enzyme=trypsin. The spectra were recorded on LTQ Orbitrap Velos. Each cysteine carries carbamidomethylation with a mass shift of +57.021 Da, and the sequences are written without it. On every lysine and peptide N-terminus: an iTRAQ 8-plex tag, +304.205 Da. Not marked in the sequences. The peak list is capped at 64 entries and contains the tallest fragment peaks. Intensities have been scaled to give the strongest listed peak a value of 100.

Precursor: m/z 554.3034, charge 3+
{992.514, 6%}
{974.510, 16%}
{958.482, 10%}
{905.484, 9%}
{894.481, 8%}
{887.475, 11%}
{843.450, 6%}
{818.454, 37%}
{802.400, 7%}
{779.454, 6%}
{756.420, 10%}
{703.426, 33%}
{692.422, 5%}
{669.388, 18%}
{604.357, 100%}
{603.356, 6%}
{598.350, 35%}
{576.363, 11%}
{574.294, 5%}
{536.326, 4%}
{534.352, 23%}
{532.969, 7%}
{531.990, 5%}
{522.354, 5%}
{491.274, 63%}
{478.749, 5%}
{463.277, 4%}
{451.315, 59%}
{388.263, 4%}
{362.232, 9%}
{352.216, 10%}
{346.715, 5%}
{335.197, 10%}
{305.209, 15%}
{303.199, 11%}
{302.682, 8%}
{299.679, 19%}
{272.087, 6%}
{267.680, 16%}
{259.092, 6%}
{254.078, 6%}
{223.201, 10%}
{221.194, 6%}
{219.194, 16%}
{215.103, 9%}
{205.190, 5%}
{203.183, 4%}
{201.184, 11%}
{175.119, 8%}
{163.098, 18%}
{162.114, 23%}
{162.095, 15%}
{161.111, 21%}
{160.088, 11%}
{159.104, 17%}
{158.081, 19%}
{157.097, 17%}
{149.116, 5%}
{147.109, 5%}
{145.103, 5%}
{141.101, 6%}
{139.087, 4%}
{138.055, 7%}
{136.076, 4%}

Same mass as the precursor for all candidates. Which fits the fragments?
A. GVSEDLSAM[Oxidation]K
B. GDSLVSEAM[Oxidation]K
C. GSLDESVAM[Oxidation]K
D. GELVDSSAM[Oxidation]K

Choose D, GELVDSSAM[Oxidation]K.

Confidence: very high
Fragment annotation: 215.10 [internal VD] | 267.68 [y2-CH4SO++] | 299.68 [y2++] | 303.20 [y3-CH4SO++] | 305.21 [intact tag] | 335.20 [y3++] | 362.23 [b1] | 451.32 [y1] | 463.28 [a2] | 491.27 [b2] | 532.97 [precursor-CH4SO+++] | 534.35 [y2-CH4SO] | 576.36 [a3] | 598.35 [y2] | 604.36 [b3] | 669.39 [y3] | 692.42 [y4-CH4SO] | 703.43 [b4] | 756.42 [y4] | 779.45 [y5-CH4SO] | 818.45 [b5] | 843.45 [y5] | 887.48 [b6-H2O] | 894.48 [y6-CH4SO] | 905.48 [b6] | 958.48 [y6] | 974.51 [b7-H2O] | 992.51 [b7]